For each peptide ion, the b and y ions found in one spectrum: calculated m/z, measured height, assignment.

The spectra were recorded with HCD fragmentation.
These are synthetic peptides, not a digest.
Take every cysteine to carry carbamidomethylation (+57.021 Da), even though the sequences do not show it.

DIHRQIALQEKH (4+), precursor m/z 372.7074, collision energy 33
```text
* 142.589 -> 1 "y2^2+"
* 156.077 -> 100 "y1"
* 207.111 -> 1 "y3^2+"
* 229.118 -> 2 "b2"
* 261.643 -> 2 "b4^2+"
* 271.140 -> 1 "y4^2+"
* 284.172 -> 8 "y2"
* 325.672 -> 31 "b5^2+"
* 327.682 -> 3 "y5^2+"
* 363.201 -> 2 "y6^2+"
* 366.177 -> 3 "b3"
* 374.884 -> 3 "y9^3+"
* 382.214 -> 21 "b6^2+"
* 413.214 -> 5 "y3"
* 417.733 -> 16 "b7^2+"
* 419.743 -> 1 "y7^2+"
* 420.570 -> 12 "y10^3+"
* 474.275 -> 1 "b8^2+"
* 522.278 -> 2 "b4"
* 538.304 -> 1 "b9^2+"
* 541.273 -> 3 "y4"
* 561.823 -> 2 "y9^2+"
* 650.337 -> 5 "b5"
* 654.357 -> 3 "y5"
* 725.394 -> 1 "y6"
* 763.421 -> 1 "b6"
* 834.458 -> 2 "b7"
* 838.478 -> 1 "y7"
* 947.542 -> 1 "b8"
```

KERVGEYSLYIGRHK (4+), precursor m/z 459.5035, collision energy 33
```text
* 147.113 -> 58 "y1"
* 257.161 -> 1 "b4^2+"
* 258.145 -> 3 "b2"
* 284.172 -> 7 "y2"
* 305.693 -> 12 "y5^2+"
* 325.191 -> 1 "y8^3+"
* 350.193 -> 7 "b6^2+"
* 387.224 -> 12 "y6^2+"
* 409.212 -> 8 "b10^3+"
* 414.246 -> 2 "b3"
* 431.725 -> 7 "b7^2+"
* 440.273 -> 4 "y3"
* 475.241 -> 31 "b8^2+"
* 487.283 -> 11 "y8^2+"
* 497.294 -> 100 "y4"
* 517.947 -> 1 "b13^3+"
* 526.623 -> 2 "y13^3+"
* 531.783 -> 27 "b9^2+"
* 563.634 -> 14 "b14^3+"
* 568.814 -> 3 "y9^2+"
* 569.637 -> 18 "y14^3+"
* 610.378 -> 60 "y5"
* 613.314 -> 5 "b10^2+"
* 633.336 -> 1 "y10^2+"
* 699.378 -> 8 "b6"
* 773.442 -> 25 "y6"
* 776.418 -> 4 "b13^2+"
* 862.442 -> 2 "b7"
* 886.526 -> 3 "y7"
* 949.474 -> 6 "b8"
* 973.558 -> 1 "y8"
* 1062.558 -> 5 "b9"
```

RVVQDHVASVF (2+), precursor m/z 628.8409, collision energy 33
```text
* 166.086 -> 4 "y1"
* 256.177 -> 1 "b2"
* 265.155 -> 5 "y2"
* 352.187 -> 1 "y3"
* 355.245 -> 2 "b3"
* 368.198 -> 100 "b6^2+"
* 417.733 -> 56 "b7^2+"
* 423.224 -> 1 "y4"
* 453.251 -> 59 "b8^2+"
* 496.767 -> 46 "b9^2+"
* 522.292 -> 1 "y5"
* 546.301 -> 4 "b10^2+"
* 598.331 -> 18 "b5"
* 659.351 -> 1 "y6"
* 735.390 -> 23 "b6"
* 834.458 -> 6 "b7"
* 905.495 -> 4 "b8"
* 992.527 -> 2 "b9"
* 1091.596 -> 1 "b10"
```

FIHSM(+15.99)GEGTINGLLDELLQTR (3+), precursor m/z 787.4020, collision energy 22
```text
* 175.119 -> 10 "y1"
* 276.167 -> 37 "y2"
* 404.225 -> 62 "y3"
* 488.713 -> 5 "b9^2+"
* 494.277 -> 15 "y8^2+"
* 517.309 -> 56 "y4"
* 545.255 -> 6 "b10^2+"
* 550.819 -> 5 "y9^2+"
* 579.330 -> 4 "y10^2+"
* 602.277 -> 16 "b11^2+"
* 630.393 -> 26 "y5"
* 630.788 -> 61 "b12^2+"
* 632.286 -> 3 "b5"
* 636.351 -> 9 "y11^2+"
* 687.330 -> 61 "b13^2+"
* 692.893 -> 4 "y12^2+"
* 743.872 -> 35 "b14^2+"
* 759.436 -> 25 "y6"
* 801.385 -> 18 "b15^2+"
* 818.350 -> 4 "b7"
* 864.960 -> 2 "y16^2+"
* 865.906 -> 30 "b16^2+"
* 874.463 -> 100 "y7"
* 922.448 -> 28 "b17^2+"
* 976.419 -> 11 "b9"
* 978.990 -> 15 "b18^2+"
* 987.547 -> 77 "y8"
* 1043.020 -> 7 "b19^2+"
* 1089.503 -> 14 "b10"
* 1093.544 -> 4 "b20^2+"
* 1100.631 -> 6 "y9"
* 1157.652 -> 9 "y10"
* 1203.546 -> 7 "b11"
* 1260.568 -> 13 "b12"
* 1271.695 -> 10 "y11"
* 1373.652 -> 11 "b13"
```